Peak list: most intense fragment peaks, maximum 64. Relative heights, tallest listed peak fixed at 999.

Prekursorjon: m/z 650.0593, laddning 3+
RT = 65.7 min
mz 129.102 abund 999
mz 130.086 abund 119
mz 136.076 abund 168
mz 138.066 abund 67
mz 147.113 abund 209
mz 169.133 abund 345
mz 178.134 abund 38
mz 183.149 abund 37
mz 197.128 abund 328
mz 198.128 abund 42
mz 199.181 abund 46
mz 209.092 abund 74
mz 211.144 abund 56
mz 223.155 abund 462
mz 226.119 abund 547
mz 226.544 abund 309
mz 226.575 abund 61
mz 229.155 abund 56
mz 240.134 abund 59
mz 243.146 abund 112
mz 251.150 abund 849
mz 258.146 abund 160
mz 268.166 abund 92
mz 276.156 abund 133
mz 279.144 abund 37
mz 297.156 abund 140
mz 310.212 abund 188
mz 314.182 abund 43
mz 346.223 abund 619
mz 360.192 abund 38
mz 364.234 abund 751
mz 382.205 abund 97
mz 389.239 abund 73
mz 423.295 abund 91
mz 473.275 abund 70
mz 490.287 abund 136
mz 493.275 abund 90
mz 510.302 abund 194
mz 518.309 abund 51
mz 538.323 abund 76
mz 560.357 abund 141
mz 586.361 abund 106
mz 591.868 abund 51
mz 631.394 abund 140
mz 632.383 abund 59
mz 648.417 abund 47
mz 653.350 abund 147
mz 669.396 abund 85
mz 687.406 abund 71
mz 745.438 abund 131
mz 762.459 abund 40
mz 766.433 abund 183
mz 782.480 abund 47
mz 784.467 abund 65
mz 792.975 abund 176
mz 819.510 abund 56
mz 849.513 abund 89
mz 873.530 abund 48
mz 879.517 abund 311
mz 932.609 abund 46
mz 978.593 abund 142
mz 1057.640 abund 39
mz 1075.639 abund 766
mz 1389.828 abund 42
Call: HLIPVANKPVILYTIEK
Assignment confidence: 99%
PTMs: none
Calculated monoisotopic mass: 1947.1557 Da
Precursor mass error: +0.2 ppm
Intensity explained: 79%
Cleavages seen: 14 of 16
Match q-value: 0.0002
Organism: Fervidobacterium changbaicum
Precursor neutral mass: 1947.156 Da
Stretches of unproven order: H1-L2, P4-V5
Annotated peaks: y1-H2O (129.102) | y1-NH3 (130.086) | imm Y (136.076) | y1 (147.113) | int PV-CO (169.133) | int IP-CO (183.149) | int PV (197.128) | int IP (211.144) | a2 (223.155) | int NK (243.146) | b2 (251.150) | y2-H2O (258.146) | int PVA (268.166) | y2 (276.156) | int IPV (310.212) | int ANK (314.182) | b3-H2O (346.223) | b3 (364.234) | y3 (389.239) | int LIPV (423.295) | y4 (490.287) | int PVANK (510.302) | y9 2+ (538.323) | b5 (560.357) | int PVILY (586.361) | b11 2+ (591.868) | b6 (631.394) | b12 2+ (648.417) | y5 (653.350) | int PVILYT (687.406) | b7 (745.438) | y6 (766.433) | y14 2+ (792.975) | y15 2+ (849.513) | b8 (873.530) | y7 (879.517) | y8 (978.593) | y9 (1075.639)

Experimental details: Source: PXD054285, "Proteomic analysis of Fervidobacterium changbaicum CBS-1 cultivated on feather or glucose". Source organism: Fervidobacterium changbaicum. The sample: strain: CBS-1; genome: CP026721. Peptides were produced with trypsin as the protease. Instrument of acquisition: Orbitrap Exploris 480.